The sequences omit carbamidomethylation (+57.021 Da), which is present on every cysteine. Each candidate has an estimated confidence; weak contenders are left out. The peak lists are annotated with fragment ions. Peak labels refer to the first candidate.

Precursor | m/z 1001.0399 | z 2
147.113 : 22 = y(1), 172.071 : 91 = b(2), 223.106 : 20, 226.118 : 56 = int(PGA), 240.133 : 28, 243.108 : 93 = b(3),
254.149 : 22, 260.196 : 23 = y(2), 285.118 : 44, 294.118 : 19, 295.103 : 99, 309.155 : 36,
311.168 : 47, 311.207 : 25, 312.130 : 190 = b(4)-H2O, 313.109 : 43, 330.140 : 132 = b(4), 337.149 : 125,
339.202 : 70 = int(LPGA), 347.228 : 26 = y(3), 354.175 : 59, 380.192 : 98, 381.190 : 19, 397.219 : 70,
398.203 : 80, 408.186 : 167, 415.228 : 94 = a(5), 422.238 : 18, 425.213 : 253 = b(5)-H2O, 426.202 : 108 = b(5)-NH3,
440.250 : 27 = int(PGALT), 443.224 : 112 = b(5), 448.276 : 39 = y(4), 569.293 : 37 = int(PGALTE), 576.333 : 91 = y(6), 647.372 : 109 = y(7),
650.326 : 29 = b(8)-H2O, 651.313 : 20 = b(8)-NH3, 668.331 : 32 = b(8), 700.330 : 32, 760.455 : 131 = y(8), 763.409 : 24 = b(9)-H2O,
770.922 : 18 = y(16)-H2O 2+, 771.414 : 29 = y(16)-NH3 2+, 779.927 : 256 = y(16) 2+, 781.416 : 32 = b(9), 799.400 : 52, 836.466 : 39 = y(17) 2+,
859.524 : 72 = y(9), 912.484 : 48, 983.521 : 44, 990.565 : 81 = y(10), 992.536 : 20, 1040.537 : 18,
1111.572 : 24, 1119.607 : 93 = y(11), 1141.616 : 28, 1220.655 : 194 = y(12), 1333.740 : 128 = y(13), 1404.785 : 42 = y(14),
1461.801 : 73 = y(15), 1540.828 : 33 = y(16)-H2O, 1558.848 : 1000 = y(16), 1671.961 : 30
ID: GNASLPGALTEMVLAGATSLK - 99%
PTMs: none | Formula: C86H149N23O29S | Matched intensity: 75% | Bonds covered: 18 of 20 | Precursor neutral mass: 2000.065 Da | Order not shown by the fragments: G1-N2, G16-A17

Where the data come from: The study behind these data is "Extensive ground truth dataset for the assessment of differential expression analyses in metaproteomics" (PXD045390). Digestion was done with trypsin. Instrument = Orbitrap Exploris 480; fragmentation = HCD.